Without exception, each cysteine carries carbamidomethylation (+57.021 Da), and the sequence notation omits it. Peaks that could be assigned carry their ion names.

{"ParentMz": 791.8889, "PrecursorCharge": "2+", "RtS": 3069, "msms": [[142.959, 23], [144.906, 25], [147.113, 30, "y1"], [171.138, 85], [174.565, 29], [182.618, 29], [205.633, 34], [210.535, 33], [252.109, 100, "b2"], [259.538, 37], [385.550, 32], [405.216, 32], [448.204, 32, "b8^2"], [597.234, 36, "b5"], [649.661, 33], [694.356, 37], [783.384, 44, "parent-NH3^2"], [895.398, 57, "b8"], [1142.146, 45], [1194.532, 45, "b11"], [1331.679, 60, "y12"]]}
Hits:
#1 HNSEEINALADLEK	fairly high
Mods: none
Formula: C66H107N19O26
Calculated monoisotopic mass: 1581.7635 Da
Precursor error: -0.1 ppm
Taxon: Plasmodium berghei
Precursor neutral mass: 1581.763 Da
Order taken from the database: H1-N2, S3-E5, I6-A8, L9-D11, L12-E13

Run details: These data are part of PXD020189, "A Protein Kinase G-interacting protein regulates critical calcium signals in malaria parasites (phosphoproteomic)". Species: Plasmodium berghei ANKA. Sample conditions: strain: ANKA. Protease used: trypsin. Analysis was carried out on Orbitrap Fusion Lumos.